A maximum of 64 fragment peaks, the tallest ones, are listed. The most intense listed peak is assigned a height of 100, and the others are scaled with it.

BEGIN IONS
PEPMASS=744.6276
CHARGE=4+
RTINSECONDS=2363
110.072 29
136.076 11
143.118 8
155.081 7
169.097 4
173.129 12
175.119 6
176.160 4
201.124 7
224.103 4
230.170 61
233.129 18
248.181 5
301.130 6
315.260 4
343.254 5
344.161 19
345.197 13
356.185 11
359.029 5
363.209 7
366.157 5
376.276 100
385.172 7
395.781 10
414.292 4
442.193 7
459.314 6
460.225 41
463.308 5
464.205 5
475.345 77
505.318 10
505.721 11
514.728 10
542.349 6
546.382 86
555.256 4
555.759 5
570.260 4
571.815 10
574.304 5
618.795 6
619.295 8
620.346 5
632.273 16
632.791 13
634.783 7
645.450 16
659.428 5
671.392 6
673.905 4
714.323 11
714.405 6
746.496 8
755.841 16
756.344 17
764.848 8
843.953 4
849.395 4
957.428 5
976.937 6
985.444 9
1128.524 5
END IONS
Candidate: [TMT6plex]-DN[Deamidated]GDGTHTVHYTPATDGPYTVAVK[TMT6plex] (99%)
Mods: a TMT 6/10/11-plex tag on the N-terminus, deamidation on N2 and a TMT 6/10/11-plex tag on K24 | Formula: C125[13C]8H201N31[15N]2O44 | Theoretical neutral mass: 2974.4714 Da | Error: +3.3 ppm | Backbone bonds with an ion: 14 of 23 | Taxon: Mus musculus | Residues the ladder does not order: G3-D4, G5-H7, V9-H10, P13-G17, P18-Y19
What each peak is: immonium H 110.072, immonium Y 136.076, GP internal 155.081, PA internal 169.097, TV-CO internal 173.129, TV internal 201.124, intact tag 230.170, HY internal 301.130, b1 345.197, y1 376.276, PATD internal 385.172, PATDG internal 442.193, b2 460.225, b7++ 464.205, y2 475.345, b8-H2O++ 505.721, b8++ 514.728, y3 546.382, b9-H2O++ 555.256, b9-H2O++ M+1 555.759, b4 632.273, b10++ 632.791, y4 645.450, b11++ 714.323, y5 746.496, b12-H2O++ 755.841, b12-H2O++ M+1 756.344, b12++ 764.848, b17++ 985.444

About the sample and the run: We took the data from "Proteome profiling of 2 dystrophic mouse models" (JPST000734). Origin (species): Mus musculus. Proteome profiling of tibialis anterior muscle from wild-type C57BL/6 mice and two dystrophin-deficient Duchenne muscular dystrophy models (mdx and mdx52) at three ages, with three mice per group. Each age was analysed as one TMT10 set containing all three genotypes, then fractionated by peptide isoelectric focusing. Sample conditions: strain: C57BL/6 background; material: tibialis anterior muscle; health: mixed: healthy and Duchenne muscular dystrophy models; time: 16 weeks of age; multiplexed genotypes: wild type, mdx, mdx52 (3 mice each); fraction: IEF fraction 38. Digestion enzyme: trypsin. Fragmentation: HCD; instrument: Q Exactive.